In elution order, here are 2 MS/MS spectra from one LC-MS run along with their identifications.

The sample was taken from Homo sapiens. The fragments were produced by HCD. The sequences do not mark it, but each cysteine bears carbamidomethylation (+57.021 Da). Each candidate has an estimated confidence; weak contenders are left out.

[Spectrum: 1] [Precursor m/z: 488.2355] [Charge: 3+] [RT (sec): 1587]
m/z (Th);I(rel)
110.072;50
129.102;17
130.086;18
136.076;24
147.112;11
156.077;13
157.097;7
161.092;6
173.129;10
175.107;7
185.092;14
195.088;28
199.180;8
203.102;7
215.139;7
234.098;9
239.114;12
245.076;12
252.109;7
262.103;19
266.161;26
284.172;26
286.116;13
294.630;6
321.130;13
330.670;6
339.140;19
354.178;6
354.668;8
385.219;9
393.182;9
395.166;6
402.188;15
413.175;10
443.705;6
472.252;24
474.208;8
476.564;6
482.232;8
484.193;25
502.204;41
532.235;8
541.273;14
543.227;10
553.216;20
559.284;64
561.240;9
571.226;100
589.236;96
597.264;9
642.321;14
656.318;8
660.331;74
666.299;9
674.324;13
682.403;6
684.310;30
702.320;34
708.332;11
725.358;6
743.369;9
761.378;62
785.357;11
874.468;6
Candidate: HGGSYSLTTSSTHK
Conf.: almost certain, 99%
Observed mass: 1461.685 Da
Identified fragments:
Imm-H	110.072
y(1)-18	129.102
y(1)-17	130.086
Imm-Y	136.076
y(1)	147.112
internal-TT-28	175.107
internal-TT-18	185.092
b(2)	195.088
internal-TT	203.102
internal-LT	215.139
b(3)-18	234.098
internal-TH	239.114
b(3)	252.109
y(2)-18	266.161
y(2)	284.172
b(6)-18^2	286.116
b(4)-18	321.130
y(6)^2	330.670
b(4)	339.140
y(3)	385.219
b(8)-18^2	393.182
b(8)^2	402.188
internal-SSTH	413.175
b(9)-18^2	443.705
y(4)	472.252
a(5)	474.208
prec-18^3	482.232
b(5)-18	484.193
b(5)	502.204
y(5)-18	541.273
y(5)	559.284
a(6)	561.240
b(6)-18	571.226
b(6)	589.236
y(6)-18	642.321
y(6)	660.331
a(7)	674.324
b(7)-18	684.310
b(7)	702.320
y(7)-18	743.369
y(7)	761.378
b(8)-18	785.357
y(8)	874.468

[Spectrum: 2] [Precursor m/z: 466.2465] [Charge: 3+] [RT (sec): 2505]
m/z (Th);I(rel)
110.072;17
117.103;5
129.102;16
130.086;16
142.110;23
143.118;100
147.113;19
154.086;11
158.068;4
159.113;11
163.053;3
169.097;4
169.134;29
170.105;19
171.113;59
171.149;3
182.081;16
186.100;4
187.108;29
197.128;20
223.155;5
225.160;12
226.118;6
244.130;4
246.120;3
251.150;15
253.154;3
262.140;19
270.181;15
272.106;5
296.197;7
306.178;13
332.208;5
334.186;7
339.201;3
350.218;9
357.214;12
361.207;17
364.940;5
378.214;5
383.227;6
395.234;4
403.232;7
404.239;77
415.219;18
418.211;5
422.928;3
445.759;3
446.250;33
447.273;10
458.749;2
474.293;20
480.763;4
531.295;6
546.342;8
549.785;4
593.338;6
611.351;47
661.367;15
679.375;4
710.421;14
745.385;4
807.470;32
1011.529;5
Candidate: (carb)-VVSCTPVHLVDK
Conf.: almost certain, 99%
Observed mass: 1395.718 Da
Identified fragments:
Imm-H	110.072
y(1)-18	129.102
y(1)-17	130.086
y(1)	147.113
y(2)-18	244.130
y(2)	262.140
y(5)^2	306.178
internal-PVH	334.186
internal-VHL	350.218
y(3)	361.207
y(7)-18^2	395.234
y(7)^2	404.239
y(8)-18^2	445.759
y(8)-17^2	446.250
internal-PVHL	447.273
y(4)	474.293
internal-PVHLV	546.342
y(5)-18	593.338
y(5)	611.351
internal-PVHLVD	661.367
y(6)	710.421
y(7)	807.470